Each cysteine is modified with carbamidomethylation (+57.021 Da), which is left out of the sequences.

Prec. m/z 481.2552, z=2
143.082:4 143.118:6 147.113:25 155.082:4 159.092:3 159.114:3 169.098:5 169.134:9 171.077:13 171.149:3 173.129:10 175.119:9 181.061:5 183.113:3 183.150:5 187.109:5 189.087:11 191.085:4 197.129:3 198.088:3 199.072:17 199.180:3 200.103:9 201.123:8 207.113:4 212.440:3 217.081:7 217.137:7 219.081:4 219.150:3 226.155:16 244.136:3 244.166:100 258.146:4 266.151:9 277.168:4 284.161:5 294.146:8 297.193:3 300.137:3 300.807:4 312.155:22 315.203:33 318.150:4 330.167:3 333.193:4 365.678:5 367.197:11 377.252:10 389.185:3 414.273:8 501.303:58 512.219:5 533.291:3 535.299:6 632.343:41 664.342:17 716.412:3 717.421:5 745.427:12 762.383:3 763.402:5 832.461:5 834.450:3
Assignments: 147.113 -> y1 | 159.114 -> int SV-CO | 169.098 -> int AP | 173.129 -> int SL-CO | 183.113 -> int SL-H2O | 187.109 -> int SV | 189.087 -> a2 | 191.085 -> int MS-CO | 199.072 -> b2-H2O | 201.123 -> int SL | 217.081 -> b2 | 219.081 -> int MS | 226.155 -> y2-H2O | 244.166 -> y2 | 258.146 -> int SVA | 297.193 -> y3-H2O | 300.137 -> int MSV-H2O | 312.155 -> b3-H2O | 315.203 -> y3 | 318.150 -> int MSV | 330.167 -> b3 | 389.185 -> int MSVA | 414.273 -> y4 | 501.303 -> y5 | 632.343 -> y6 | 745.427 -> y7 | 832.461 -> y8
Interpretation: ESLMSVAPK (near certain)
Modified residues: none
Molecular formula: C41H72N10O14S
Theoretical neutral mass: 960.4950 Da
Bond coverage: 8 of 8
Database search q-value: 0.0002
Protein: 4-aminobutyrate aminotransferase, mitochondrial (Abat, P50554)
Protein's organism: Rattus norvegicus
Likely also present: GAAVEVNFR/2 at m/z 481.76, with 175.119 -> y1 | 200.103 -> b3 | 535.299 -> y4 | 664.342 -> y5 | 834.450 -> y7

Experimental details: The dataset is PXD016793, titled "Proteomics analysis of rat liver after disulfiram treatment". Taxon: Rattus norvegicus. Sample details: strain: Sprague-Dawley; material: liver; treatment: none (standard diet alone); dose: 0 mg/kg body weight; medium: standard diet; time: 12 weeks. Protease for the digest: trypsin. Instrument = Q Exactive; fragmentation = HCD.